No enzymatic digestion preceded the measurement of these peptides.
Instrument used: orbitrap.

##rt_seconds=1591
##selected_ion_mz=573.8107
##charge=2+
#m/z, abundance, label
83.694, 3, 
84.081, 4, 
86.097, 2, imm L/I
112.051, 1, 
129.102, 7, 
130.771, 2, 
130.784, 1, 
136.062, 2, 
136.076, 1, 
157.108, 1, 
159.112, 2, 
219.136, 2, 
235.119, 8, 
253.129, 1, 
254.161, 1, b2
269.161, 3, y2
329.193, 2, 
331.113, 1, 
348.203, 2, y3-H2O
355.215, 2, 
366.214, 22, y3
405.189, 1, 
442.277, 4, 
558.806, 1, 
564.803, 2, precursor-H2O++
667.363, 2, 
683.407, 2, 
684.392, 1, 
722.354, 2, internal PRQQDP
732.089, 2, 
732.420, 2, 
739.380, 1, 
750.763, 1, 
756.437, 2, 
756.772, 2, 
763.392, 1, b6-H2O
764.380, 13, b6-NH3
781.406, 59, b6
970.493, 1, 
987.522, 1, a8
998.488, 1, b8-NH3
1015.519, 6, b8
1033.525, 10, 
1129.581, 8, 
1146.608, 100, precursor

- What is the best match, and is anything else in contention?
  RPRQQDPHL (confidence 99%)

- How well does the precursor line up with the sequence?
  The error is +1.3 ppm, given a calculated m/z of 573.8100.